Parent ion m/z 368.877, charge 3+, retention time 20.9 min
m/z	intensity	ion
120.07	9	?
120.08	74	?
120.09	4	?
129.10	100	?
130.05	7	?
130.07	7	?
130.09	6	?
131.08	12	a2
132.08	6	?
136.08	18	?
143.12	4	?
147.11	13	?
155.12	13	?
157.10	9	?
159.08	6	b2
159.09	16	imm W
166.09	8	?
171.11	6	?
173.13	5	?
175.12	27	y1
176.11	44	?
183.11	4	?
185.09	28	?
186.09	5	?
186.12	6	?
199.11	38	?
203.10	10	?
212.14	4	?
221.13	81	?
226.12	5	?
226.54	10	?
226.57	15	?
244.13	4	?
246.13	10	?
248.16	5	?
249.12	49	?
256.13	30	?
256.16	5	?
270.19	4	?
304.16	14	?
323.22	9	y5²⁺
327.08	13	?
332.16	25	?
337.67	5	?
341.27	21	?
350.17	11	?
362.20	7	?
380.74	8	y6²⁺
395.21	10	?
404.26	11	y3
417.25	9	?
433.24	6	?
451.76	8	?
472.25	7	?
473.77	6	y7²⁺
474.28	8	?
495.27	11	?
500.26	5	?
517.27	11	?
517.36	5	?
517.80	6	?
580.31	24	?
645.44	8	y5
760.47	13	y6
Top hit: ASWDKITKR
Chance of being right: 90%
Cleavages seen: 5 of 8
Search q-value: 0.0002
Taxon: Fervidobacterium pennivorans
Order taken from the database: A1-S2, K5-I6, T7-K8
Likely also present: GVFANTK, charge 2, m/z 368.70; its peaks: 147.11 = y1 | 157.10 = b2 | 248.16 = y2 | 304.16 = b3 | 362.20 = y3 | 433.24 = y4 | 580.31 = y5

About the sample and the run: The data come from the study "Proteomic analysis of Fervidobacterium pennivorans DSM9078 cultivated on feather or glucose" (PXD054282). Sample: Fervidobacterium pennivorans DSM 9078. Conditions of this sample: strain: DSM 9078; genome: CP003260. Proteins were proteolysed with trypsin. Analysis was carried out on Orbitrap Exploris 480.